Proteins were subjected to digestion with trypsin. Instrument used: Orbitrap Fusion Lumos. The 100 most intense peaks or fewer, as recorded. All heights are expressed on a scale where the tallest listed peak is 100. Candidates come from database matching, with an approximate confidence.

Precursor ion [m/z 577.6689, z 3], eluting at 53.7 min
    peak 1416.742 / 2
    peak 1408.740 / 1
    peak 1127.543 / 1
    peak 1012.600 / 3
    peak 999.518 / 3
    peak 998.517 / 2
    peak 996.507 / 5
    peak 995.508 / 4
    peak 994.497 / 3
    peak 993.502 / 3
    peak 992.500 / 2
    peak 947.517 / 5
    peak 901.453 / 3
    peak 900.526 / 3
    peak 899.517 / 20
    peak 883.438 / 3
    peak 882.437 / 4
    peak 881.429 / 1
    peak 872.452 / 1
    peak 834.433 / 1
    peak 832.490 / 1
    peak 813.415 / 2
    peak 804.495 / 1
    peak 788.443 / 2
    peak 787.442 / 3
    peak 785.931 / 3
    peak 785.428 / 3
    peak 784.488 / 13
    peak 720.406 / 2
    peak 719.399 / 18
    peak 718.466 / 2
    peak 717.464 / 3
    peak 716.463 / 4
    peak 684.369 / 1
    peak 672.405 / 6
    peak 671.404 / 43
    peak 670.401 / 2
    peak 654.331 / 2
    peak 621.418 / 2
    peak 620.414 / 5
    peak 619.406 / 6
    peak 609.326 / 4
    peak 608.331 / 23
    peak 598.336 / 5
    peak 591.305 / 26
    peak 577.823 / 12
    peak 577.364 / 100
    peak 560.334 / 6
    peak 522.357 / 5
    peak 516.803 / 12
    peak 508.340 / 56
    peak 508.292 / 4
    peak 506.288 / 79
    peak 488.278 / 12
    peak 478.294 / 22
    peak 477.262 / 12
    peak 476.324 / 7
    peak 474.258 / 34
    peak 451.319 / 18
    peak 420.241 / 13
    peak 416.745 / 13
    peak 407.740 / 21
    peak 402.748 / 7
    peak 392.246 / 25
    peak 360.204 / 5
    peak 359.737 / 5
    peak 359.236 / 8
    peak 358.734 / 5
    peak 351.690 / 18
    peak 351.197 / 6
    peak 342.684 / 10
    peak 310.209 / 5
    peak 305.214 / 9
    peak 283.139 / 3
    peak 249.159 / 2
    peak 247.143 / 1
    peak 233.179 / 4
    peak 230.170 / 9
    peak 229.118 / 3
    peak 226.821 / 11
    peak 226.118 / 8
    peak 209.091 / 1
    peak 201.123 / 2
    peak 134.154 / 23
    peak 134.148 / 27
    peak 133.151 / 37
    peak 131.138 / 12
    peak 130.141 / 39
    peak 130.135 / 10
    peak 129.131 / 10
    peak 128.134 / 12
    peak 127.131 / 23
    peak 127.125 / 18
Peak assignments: 451.319 [y1 +K[TMTpro]]; 508.340 [y2 +G]; 671.404 [y3 +Y]; 784.488 [y4 +L]; 899.517 [y5 +D]; 1012.600 [y6 +L]; 719.399 [b4]; 360.204 [b4++]; 832.490 [b5 +L]; 416.745 [b5++]; 947.517 [b6 +D]; 474.258 [b6++]; 351.197 [b4-H2O++]; 351.690 [b4-NH3++]; 407.740 [b5-H2O++]; 804.495 [a5]; 201.123 [int(LD-CO)]; 229.118 [int(LD)]; 305.214 [intact tag]; 127.125 [reporter]; 127.131 [reporter]; 128.134 [reporter]; 129.131 [reporter]; 130.135 [reporter]; 130.141 [reporter]; 131.138 [reporter]; 133.151 [reporter]; 134.148 [reporter]; 134.154 [reporter]; 672.405 [y3 13C]; 720.406 [b4 13C]; 900.526 [y5 13C]
Call: DGNK[TMTpro]LDLYGK[TMTpro] (prob. 0.99)
Mods: a TMTpro tag on K4 and a TMTpro tag on K10
Formula: C65[13C]14H129N15[15N]4O23
Theoretical neutral mass: 1729.9860 Da
Bonds covered: 6 of 9
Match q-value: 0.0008